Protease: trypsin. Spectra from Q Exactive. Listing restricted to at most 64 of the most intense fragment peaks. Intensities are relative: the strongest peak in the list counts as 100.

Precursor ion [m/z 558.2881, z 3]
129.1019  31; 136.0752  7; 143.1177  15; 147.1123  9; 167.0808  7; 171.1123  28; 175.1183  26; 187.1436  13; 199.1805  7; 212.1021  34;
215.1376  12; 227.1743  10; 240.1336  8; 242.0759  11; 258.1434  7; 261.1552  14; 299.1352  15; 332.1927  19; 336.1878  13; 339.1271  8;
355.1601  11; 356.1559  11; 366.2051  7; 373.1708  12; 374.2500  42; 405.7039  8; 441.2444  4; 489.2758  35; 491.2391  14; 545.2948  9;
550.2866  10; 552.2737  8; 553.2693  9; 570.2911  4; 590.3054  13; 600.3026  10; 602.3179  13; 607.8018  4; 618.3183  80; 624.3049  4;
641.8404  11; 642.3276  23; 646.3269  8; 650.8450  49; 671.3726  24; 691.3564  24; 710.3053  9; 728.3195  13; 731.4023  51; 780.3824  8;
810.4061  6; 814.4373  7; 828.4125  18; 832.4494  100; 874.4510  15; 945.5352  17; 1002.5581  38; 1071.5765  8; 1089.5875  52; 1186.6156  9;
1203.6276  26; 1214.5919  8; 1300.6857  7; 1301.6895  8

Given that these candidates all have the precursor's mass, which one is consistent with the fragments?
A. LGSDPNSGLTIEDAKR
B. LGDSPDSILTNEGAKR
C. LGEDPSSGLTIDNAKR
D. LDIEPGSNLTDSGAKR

A. The b and y ions that match come to 20 for A, 9 for B, 4 for C and 3 for D.

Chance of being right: 0.99
Marked peaks:
143.12 → a2+
171.11 → b2+
175.12 → y1+
187.14 → internal LT-CO
212.10 → internal PN
215.14 → internal LT
240.13 → b3-H2O+
258.14 → b3+
299.14 → internal PNS
355.16 → b4-H2O+
356.16 → internal PNSG
366.21 → y6++
373.17 → b4+
374.25 → y3+
489.28 → y4+
545.29 → y10++
600.30 → y5-H2O+
602.32 → y11++
618.32 → y5+
641.84 → y12-H2O++
642.33 → y12-NH3++
650.85 → y12++
710.31 → b8-H2O+
728.32 → b8+
731.40 → y6+
780.38 → y15++
814.44 → y7-H2O+
832.45 → y7+
945.54 → y8+
1002.56 → y9+
1071.58 → y10-H2O+
1089.59 → y10+
1203.63 → y11+
1300.69 → y12+
1301.69 → y12+ isotope